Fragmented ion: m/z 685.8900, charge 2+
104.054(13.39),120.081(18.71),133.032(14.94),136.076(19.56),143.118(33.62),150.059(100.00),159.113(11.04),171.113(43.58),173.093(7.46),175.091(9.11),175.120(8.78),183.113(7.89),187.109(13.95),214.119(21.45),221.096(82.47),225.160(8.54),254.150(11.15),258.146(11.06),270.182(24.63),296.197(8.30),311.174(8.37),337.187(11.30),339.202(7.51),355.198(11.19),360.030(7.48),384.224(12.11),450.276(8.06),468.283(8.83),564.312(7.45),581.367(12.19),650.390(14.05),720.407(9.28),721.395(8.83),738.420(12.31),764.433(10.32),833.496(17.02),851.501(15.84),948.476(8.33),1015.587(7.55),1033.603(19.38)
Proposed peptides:
1) GIVNPVGTILSVAM	0.99
Theoretical neutral mass: 1369.7639 Da; Share of listed intensity explained: 73%; Observed mass: 1369.765 Da; Cleavage: one end was not made by the enzyme; Order not shown by the fragments: G1-I2, P5-T8, L10-V12
Fragment ions: 104.054 -> Imm-M; 143.118 -> a2; 150.059 -> y1; 159.113 -> SV-28 internal; 171.113 -> b2; 187.109 -> SV internal; 214.119 -> VN internal; 221.096 -> y2; 254.150 -> PVG internal; 258.146 -> VGT internal; 270.182 -> b3; 311.174 -> VNP internal; 355.198 -> PVGT internal; 384.224 -> b4; 468.283 -> PVGTI internal; 581.367 -> PVGTIL internal; 720.407 -> b8-18; 721.395 -> b8-17; 738.420 -> b8; 833.496 -> b9-18; 851.501 -> b9; 1033.603 -> b11-18

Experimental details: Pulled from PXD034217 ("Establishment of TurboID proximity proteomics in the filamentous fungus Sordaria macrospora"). organism=Sordaria macrospora. Conditions of this sample: material: mycelium; medium: Sordaria Westergaard's medium with 50 nM biotin and 40 mg/L arginine; time: 4 days growth; treatment: biotin boost 10 µM, 30 min; extract: biotin affinity purification (Strep-Tactin). Digestion protease: trypsin. The data come from Q Exactive HF. Fragments with a clear isotope pattern were recalculated as singly charged ions.